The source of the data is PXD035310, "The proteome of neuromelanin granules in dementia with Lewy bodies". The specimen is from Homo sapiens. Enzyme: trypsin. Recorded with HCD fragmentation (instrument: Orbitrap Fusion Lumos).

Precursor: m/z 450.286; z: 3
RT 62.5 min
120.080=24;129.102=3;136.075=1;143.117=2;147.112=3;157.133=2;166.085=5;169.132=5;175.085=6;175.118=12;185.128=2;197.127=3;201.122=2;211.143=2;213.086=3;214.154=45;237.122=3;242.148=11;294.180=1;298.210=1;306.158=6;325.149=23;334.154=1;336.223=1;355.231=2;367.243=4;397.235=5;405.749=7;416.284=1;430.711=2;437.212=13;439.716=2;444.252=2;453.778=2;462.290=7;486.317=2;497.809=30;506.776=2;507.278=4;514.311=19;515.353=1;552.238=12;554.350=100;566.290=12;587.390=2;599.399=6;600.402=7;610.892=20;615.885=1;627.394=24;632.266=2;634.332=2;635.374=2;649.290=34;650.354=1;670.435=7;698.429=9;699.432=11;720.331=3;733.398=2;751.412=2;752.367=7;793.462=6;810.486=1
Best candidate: [Carbamidomethyl]-ALLALPIRPATR (confidence 80%)
Fragment ions: 554.350 -> y10++, 214.154 -> a2, 497.809 -> y9++, 610.892 -> y11++, 175.118 -> y1, 242.148 -> b2, 462.290 -> y8++, 405.749 -> y7++, 793.462 -> y7-NH3, 397.235 -> y7-NH3++, 367.243 -> int PIR, 355.231 -> b3, 157.133 -> int LA-CO, 185.128 -> int LA, 211.143 -> int LP, 444.252 -> y4, 453.778 -> y8-NH3++, 810.486 -> y7, 298.210 -> int LLA